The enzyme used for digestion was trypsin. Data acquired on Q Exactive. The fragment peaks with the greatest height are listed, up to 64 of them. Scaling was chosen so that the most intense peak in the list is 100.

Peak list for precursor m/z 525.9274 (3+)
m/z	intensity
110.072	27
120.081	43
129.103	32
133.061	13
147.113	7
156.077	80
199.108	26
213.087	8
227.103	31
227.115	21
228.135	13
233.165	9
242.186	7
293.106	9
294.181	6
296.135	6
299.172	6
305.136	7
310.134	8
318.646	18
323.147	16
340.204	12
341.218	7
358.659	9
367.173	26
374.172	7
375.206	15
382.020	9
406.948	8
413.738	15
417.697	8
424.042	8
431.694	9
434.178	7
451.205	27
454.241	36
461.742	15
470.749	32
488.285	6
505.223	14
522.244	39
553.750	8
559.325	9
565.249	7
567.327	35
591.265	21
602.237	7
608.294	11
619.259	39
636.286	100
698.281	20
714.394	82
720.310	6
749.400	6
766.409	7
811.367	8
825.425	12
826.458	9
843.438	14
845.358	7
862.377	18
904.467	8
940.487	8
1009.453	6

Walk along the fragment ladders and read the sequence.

The precursor at m/z 525.9274 with charge 3+ has a neutral mass of 1574.760 Da.

y ions read from the C-terminal end; the starting point is water plus a proton (19.018):
y1 156.077: +137.059 = H
y2 227.115: +71.038 = A
y4 454.241: +227.126 = a gap that fits A + R, or L/I + N, or Q + V (order open)
y5 567.327: +113.086 = L/I
y6 714.394: +147.067 = F
y7 843.438: +129.044 = E
y8 940.487: +97.049 = P
Mass difference, last y ion to MH+: 635.28 = a gap (residues unknown)

b fragments, read from the N-terminus, starting with one proton (1.007):
b ion 323.147: +322.140 = a gap (residues unknown)
b ion 451.205: +128.058 = Q
b ion 522.244: +71.039 = A
b ion 636.286: +114.042 = N
b ion 862.377: +226.091 = a gap that fits E + P (order open)
b ion 1009.453: +147.076 = F

The steps fix {322.140}QANPEFL{227.126}AH, where a mass stands for residues that they leave open. Any L could be I.

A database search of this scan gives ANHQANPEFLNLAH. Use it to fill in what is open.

Gap 322.140 -> ANH (322.139)
Gap 227.126 -> NL (227.127)
Peptide mass: 1574.759 Da (calculated).

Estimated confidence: very strong
Fragment ions: 636.29 -> b6 | 714.39 -> y6 | 156.08 -> y1 | 120.08 -> imm(F) | 522.24 -> b5 | 619.26 -> b6-NH3 | 454.24 -> y4 | 567.33 -> y5 | 470.75 -> y8 2+ | 227.10 -> internal-PE | 110.07 -> imm(H) | 451.21 -> b4 | 367.17 -> b7 2+ | 199.11 -> internal-PE-CO | 227.12 -> y2 | 862.38 -> b8 | 318.65 -> b6 2+ | 323.15 -> b3 | 375.21 -> internal-FLN | 461.74 -> y8-H2O 2+ | 843.44 -> y7 | 505.22 -> b9 2+ | 228.14 -> internal-LN | 825.43 -> y7-H2O | 608.29 -> a6 | 358.66 -> b7-NH3 2+ | 431.69 -> b8 2+ | 310.13 -> b6-NH3 2+ | 940.49 -> y8 | 434.18 -> b4-NH3 | 845.36 -> b8-NH3 | 374.17 -> internal-PEF | 305.14 -> b3-H2O | 341.22 -> internal-LNL | 299.17 -> internal-NLA | 488.29 -> internal-FLNL | 1009.45 -> b9